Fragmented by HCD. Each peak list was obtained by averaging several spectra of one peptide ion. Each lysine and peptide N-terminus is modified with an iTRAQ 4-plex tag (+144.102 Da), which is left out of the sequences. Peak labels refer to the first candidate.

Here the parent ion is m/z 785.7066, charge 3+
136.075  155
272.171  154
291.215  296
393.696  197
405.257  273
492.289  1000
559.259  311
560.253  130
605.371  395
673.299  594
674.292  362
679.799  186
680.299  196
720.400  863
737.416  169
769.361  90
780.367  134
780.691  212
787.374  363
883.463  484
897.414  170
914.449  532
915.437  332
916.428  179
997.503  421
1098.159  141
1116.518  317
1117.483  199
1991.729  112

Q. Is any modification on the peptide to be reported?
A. None to report.

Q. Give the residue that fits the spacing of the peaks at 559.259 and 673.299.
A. They sit 114.040 apart, and that matches asparagine (N) (residue mass 114.043).

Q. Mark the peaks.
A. 291.215 y(1) +K, 405.257 y(2) +N, 492.289 y(3) +S, 605.371 y(4) +I, 720.400 y(5) +D, 883.463 y(6) +Y, 997.503 y(7) +N, 559.259 b(4), 673.299 b(5) +N, 914.449 b(7) +LQ, 769.361 b(6)-NH3, 897.414 b(7)-NH3, 136.075 imm Y, 560.253 b(4) isotope, 674.292 b(5) isotope, 915.437 b(7) isotope, 916.428 b(7) 2nd isotope

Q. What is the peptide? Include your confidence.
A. GDNQNLQSDNQNYDISNK (99%)

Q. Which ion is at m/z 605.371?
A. The peak at m/z 605.371 is assigned to y(4), which represents the last 4 residues (ISNK), charge 1+.

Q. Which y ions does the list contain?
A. y1, y2, y3, y4, y5, y6 and y7.